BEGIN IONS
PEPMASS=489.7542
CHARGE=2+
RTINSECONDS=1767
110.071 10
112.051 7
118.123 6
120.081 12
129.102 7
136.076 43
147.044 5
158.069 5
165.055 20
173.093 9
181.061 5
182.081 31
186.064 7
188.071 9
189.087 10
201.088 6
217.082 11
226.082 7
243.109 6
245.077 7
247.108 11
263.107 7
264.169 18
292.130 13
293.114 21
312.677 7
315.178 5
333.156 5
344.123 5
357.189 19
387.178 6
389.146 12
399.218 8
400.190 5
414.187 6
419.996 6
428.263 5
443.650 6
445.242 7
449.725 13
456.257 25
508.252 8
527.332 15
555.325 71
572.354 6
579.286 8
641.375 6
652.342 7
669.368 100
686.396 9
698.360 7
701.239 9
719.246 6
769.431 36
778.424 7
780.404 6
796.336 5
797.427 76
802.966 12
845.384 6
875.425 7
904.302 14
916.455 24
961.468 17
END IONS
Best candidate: AERVVNQY (confidence 99%)
Precursor mass error: +0.8 ppm
Share of listed intensity explained: 57%
Source protein: Transcription factor SPT20 homolog (SUPT20H, Q8NEM7)
Species: Homo sapiens
Measured neutral mass: 977.494 Da
Ion assignments: 669.368: b6; 797.427: b7; 555.325: b5; 136.076: immonium Y; 769.431: a7; 182.081: y1; 456.257: b4; 293.114: y2-17; 357.189: b3; 527.332: a5; 292.130: y2-18; 173.093: a2; 399.218: b7^2; 652.342: b6-17; 778.424: y6; 201.088: b2; 243.109: NQ internal; 641.375: a6; 780.404: b7-17; 428.263: a4

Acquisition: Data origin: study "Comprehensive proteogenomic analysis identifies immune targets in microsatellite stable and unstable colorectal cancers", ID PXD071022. Sampled organism(s): Homo sapiens. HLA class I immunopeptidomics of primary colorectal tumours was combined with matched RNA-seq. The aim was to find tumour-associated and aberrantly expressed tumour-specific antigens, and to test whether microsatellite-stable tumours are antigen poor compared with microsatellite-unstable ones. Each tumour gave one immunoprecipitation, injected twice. Sample conditions: material: primary tumor tissue (large intestine); clinical group: colorectal adenocarcinoma; extract: HLA class I peptides (W6/32 immunoprecipitation). No protease step here; the peptides were measured undigested. Instrument of acquisition: Orbitrap Ascend.